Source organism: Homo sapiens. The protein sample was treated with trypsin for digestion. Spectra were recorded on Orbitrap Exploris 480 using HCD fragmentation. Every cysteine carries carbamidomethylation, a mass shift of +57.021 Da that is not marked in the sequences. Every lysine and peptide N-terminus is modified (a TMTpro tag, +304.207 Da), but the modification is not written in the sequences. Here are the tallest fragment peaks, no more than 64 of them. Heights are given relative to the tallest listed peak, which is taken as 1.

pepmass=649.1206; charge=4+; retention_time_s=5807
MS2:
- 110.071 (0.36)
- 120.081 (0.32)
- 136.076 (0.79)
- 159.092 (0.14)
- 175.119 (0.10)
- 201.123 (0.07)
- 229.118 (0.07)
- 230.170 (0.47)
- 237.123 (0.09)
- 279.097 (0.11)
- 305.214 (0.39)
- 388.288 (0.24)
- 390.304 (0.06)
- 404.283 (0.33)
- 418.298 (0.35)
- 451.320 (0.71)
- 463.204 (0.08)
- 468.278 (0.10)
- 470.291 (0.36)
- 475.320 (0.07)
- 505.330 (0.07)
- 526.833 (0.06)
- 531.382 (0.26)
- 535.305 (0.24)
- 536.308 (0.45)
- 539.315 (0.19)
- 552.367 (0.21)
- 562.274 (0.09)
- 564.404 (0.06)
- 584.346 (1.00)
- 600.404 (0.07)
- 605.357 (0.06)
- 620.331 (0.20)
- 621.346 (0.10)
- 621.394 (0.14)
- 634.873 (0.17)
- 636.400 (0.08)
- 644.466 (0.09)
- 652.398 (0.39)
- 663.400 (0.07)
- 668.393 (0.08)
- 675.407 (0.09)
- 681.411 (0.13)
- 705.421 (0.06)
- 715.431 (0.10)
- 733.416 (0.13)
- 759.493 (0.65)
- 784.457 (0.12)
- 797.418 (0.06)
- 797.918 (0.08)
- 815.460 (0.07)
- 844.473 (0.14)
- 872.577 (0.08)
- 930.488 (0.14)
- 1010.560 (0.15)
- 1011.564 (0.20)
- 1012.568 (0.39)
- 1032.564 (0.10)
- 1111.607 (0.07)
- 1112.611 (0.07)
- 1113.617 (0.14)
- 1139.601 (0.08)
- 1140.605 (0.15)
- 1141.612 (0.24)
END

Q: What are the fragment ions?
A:
  451.320 y1 +K
  675.407 y3 +SH
  1032.564 y6 +IED
  797.418 y12++
  418.298 b1 +I
  531.382 b2 +I
  644.466 b3 +L
  759.493 b4 +D
  872.577 b5 +I
  1113.617 y7-H2O
  390.304 a1
  463.204 int. PGGNH
  562.274 int. PGGNHV
  110.071 immonium H
  305.214 intact tag
  797.918 y12++ isotope

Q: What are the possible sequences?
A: IILDIQPGGNHVIEDSHK
Reliability: high